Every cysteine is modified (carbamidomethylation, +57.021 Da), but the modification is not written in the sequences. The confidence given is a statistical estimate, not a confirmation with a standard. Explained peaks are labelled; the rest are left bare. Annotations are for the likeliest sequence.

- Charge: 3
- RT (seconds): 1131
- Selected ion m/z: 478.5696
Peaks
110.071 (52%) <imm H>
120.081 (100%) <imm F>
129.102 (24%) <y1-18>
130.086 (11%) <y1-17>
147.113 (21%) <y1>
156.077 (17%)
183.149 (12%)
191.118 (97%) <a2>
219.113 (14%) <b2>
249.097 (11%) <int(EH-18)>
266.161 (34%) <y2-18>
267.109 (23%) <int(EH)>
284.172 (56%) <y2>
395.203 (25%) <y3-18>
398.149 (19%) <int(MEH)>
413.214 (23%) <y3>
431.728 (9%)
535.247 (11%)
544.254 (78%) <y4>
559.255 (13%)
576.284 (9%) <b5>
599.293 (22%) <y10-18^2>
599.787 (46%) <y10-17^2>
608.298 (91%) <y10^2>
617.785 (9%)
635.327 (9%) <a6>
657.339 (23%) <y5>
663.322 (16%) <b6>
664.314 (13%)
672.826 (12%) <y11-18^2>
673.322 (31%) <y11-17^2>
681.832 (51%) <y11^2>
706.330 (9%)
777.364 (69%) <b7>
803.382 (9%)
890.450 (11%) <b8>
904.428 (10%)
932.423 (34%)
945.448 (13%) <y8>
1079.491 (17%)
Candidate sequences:
* AFNRSSNLMEHK [confident]
PTMs: none
Error: -0.8 ppm

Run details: Fragmentation was carried out by HCD. No biological sample was used; the peptides were synthesised.